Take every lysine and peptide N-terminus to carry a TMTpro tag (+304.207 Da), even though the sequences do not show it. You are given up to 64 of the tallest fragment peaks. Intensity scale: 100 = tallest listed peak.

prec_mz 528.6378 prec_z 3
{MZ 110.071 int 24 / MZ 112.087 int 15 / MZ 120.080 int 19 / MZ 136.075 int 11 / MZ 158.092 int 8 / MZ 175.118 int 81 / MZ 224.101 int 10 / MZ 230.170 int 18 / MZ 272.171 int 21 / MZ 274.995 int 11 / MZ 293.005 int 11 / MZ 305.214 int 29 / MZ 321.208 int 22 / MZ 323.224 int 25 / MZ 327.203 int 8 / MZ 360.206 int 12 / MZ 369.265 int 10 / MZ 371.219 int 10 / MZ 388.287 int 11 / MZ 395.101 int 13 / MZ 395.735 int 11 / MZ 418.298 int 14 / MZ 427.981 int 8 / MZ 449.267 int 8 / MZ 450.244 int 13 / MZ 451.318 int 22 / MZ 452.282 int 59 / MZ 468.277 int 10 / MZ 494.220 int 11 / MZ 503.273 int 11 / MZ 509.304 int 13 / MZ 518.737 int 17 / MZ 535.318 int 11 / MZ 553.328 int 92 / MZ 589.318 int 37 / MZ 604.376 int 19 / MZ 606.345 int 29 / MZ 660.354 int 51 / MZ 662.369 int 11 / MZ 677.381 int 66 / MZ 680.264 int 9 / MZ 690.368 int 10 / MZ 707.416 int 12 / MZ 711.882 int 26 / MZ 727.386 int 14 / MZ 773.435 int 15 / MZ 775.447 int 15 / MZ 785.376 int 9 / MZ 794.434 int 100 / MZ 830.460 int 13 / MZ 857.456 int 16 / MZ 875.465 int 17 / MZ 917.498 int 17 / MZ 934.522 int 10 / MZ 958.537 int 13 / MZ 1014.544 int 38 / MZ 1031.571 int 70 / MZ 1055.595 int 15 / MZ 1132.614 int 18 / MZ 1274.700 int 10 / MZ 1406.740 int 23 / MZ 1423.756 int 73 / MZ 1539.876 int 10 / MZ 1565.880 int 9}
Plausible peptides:
1) FTPSGIAGAFRR [99%]
Modified residues: only the fixed ones; Molecular formula: C66[13C]7H115N19[15N]2O18; Calculated monoisotopic mass: 1582.8905 Da; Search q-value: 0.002; Source protein: ATP synthase F(0) complex subunit f, mitochondrial (Atp5mf, P56135); Neutral mass: 1582.892 Da; Cleavage: one end was not made by the enzyme; Order not shown by the fragments: S4-G5, G8-R11
Peak annotations: immonium R-NH3 112.087, immonium F 120.080, y1-NH3+ 158.092, y1+ 175.118, intact tag 305.214, y7++ 395.735, b1+ 452.282, b2-H2O+ 535.318, b2+ 553.328, y5-NH3+ 589.318, y5+ 606.345, y6-NH3+ 660.354, y6+ 677.381, y7-NH3+ 773.435, b5+ 794.434, y8-NH3+ 830.460, y9-NH3+ 917.498, y9+ 934.522, y10-NH3+ 1014.544, y10+ 1031.571, y11+ 1132.614

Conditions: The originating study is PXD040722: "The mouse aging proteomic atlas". Sample source (organism): Mus musculus. Sample details: strain: C57BL/6J; genotype: wild type; mixed in run: ages 6, 15, 24 and 30 months. Enzyme used for proteolysis: trypsin. Tandem mass spectra were obtained on Orbitrap Fusion Lumos.